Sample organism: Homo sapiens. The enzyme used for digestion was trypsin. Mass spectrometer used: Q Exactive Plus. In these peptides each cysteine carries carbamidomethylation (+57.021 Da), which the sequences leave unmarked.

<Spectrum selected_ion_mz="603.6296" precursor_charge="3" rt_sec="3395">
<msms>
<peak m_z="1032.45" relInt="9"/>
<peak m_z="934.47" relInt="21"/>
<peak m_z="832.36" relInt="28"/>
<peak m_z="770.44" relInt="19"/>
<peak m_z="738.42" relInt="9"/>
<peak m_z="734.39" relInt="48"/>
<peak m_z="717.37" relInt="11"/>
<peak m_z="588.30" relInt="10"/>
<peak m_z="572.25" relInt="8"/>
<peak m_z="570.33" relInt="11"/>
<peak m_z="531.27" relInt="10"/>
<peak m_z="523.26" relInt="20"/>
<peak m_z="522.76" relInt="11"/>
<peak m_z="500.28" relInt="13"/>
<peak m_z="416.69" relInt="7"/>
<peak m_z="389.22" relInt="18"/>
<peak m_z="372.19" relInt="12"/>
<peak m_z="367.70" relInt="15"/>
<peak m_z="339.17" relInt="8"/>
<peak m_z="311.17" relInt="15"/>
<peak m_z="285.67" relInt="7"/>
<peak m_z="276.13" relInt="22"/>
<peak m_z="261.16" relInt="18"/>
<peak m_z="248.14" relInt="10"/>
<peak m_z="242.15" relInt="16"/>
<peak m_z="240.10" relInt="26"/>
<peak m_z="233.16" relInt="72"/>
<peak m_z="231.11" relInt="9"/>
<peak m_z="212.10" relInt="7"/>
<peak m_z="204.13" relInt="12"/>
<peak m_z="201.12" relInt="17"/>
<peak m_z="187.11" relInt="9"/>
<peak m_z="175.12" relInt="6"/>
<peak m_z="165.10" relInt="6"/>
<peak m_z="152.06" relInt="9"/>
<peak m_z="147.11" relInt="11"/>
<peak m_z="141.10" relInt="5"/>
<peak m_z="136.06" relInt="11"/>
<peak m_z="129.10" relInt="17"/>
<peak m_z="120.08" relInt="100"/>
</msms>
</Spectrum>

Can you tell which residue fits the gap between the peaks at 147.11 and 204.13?
gap=57.02; residue=glycine (G); residue mass=57.02

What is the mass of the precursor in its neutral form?
The value is 1807.867 Da, the product of (m/z − 1.00728) and 3.

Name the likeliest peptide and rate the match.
{"LFQFLQAEPHNS[+79.9663]LGK": "99%"}

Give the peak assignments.
120.08 → imm F
129.10 → y(1)-H2O
147.11 → y(1)
187.11 → y(2)-NH3
204.13 → y(2)
233.16 → a(2)
242.15 → internal LQ
248.14 → internal FQ-CO
261.16 → b(2)
276.13 → internal FQ
367.70 → y(7)-H3PO4^2+
372.19 → b(3)-NH3
389.22 → b(3)
416.69 → y(7)^2+
500.28 → y(5)-H3PO4
572.25 → y(10)-NH3^2+
588.30 → y(11)-H3PO4^2+
734.39 → y(7)-H3PO4
832.36 → y(7)
934.47 → y(9)-H3PO4
1032.45 → y(9)

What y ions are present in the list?
y1, y2, y7 and y9.

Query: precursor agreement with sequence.
The m/z calculates to 603.6292, so the error is +0.6 ppm.

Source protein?
Enhancer of mRNA-decapping protein 4 (EDC4, Q6P2E9), residues 1369 to 1383.